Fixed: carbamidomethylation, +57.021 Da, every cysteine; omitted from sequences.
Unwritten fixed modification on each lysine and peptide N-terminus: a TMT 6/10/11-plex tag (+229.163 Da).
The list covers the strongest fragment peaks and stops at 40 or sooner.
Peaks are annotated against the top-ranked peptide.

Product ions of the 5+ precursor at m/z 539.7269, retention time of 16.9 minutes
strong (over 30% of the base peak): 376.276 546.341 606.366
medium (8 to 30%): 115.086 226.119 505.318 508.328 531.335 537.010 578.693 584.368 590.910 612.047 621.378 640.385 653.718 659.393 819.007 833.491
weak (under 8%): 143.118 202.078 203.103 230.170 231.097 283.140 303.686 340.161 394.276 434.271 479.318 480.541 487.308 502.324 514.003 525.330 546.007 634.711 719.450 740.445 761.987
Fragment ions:
546.34,b(9)+++
606.37,y(3)
376.28,y(1)
505.32,y(2)
819.01,b(9)++
659.39,b(13)+++
621.38,b(11)+++
833.49,y(6)
508.33,b(8)+++
640.39,b(12)+++
590.91,b(4)++
226.12,internal-PQ
578.69,b(10)+++
230.17,intact tag
394.28,b(4)+++
303.69,y(3)++
203.10,internal-TE-CO
479.32,b(7)+++
719.45,y(4)
487.31,y(2)-H2O
761.99,b(8)++
283.14,internal-PQG
340.16,internal-NPQ
231.10,internal-TE
Sequences that fit:
* KHVKPSASNPQGGITEK (prob. 99%)
PTMs: only the fixed ones | Chemical formula: C108[13C]16H208N28[15N]4O33 | Precursor error: -0.7 ppm | Backbone bonds with an ion: 11 of 16 | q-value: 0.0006 | Source protein: Large ribosomal subunit protein uL24 (rplX, A0A411DNG5) | Measured neutral mass: 2693.598 Da

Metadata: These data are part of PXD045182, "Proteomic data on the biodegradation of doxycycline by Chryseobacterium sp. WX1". The sample under study is from Chryseobacterium sp. P567. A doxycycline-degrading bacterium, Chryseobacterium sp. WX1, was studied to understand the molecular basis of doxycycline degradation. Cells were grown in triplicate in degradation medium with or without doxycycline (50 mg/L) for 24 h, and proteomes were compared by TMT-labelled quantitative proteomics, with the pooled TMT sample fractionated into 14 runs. Experimental condition: strain: WX1; material: cells; time: 24 h; medium: doxycycline degradation medium. Proteolysis: trypsin. Fragment spectra were generated by HCD and measured on Orbitrap Exploris 480.